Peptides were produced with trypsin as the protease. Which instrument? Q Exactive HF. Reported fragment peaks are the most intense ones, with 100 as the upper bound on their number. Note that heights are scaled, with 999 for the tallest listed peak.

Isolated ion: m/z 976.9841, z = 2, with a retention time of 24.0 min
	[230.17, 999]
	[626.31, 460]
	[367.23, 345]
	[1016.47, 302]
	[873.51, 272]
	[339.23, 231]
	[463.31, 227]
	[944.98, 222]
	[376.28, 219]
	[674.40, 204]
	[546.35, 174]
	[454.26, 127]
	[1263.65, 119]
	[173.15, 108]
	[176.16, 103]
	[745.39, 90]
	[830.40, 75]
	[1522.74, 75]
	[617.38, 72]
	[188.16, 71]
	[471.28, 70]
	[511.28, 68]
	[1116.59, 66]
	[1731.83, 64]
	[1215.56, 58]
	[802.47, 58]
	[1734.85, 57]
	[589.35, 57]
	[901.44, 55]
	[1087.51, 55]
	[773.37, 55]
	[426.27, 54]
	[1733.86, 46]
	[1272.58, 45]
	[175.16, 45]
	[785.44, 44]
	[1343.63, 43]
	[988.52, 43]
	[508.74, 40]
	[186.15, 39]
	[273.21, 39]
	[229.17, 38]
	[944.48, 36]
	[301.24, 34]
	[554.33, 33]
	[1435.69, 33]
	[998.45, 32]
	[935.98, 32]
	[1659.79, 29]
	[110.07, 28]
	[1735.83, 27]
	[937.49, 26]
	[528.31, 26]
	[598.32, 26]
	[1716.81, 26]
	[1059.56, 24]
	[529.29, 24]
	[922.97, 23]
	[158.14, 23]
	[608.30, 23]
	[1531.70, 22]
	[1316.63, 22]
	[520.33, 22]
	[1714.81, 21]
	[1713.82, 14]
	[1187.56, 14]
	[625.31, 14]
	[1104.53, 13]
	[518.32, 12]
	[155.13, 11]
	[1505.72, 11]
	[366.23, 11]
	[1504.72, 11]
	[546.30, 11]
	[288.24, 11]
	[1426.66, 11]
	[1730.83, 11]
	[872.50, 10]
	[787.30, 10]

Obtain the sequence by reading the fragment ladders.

The precursor m/z of 976.9841 at charge 2+ translates to a neutral mass of 1951.954 Da.

The y series is read from the C-terminus and starts from water plus a proton (19.018):
y1 376.28: +357.26 = K(+229.16)
y2 463.31: +87.03 = S
y? 937.49: +474.18 = a gap of unknown composition
MH+ exceeds the last y ion by 1015.47, corresponding to a gap of unknown composition

b series, reading in from the N-terminus, initial value a proton (1.007):
b1 367.23: +366.22 = H with the terminal +229.16
b2 454.26: +87.03 = S
b3 511.28: +57.02 = G
b4 626.31: +115.03 = D
b5 773.37: +147.06 = F
b6 830.40: +57.03 = G
b7 901.44: +71.04 = A
b8 1016.47: +115.03 = D
b9 1087.51: +71.04 = A
b10 1215.56: +128.05 = Q
b11 1272.58: +57.02 = G
b12 1343.63: +71.05 = A
Remainder from the last b ion to MH+ minus water: 591.32 = a gap of unknown composition

The complement of y 463.31 lies 147.03 from b 1343.63: M(+15.99)

Matched peptide: [TMT6plex]-HSGDFGADAQGAM[Oxidation]SK[TMT6plex]. Calculated mass: 1951.946 Da.

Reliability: 0.99
Peak assignments:
imm H 110.07
cleaved tag 230.17
a1 339.23
b1 367.23
y1 376.28
a2 426.27
b2 454.26
y2 463.31
b8²⁺ 508.74
b3 511.28
y3-CH4SO 546.35
a4 598.32
b4-H2O 608.30
y4-CH4SO 617.38
b4 626.31
y5-CH4SO 674.40
a5 745.39
b5 773.37
y6-CH4SO 802.47
b6 830.40
b7 901.44
y7 937.49
prec-CH4SO²⁺ 944.98
y8-CH4SO 988.52
b8-H2O 998.45
b8 1016.47
y9-CH4SO 1059.56
b9 1087.51
y10-CH4SO 1116.59
a10 1187.56
b10 1215.56
y11-CH4SO 1263.65
b11 1272.58
b12 1343.63
b13-CH4SO 1426.66
y14-CH4SO 1522.74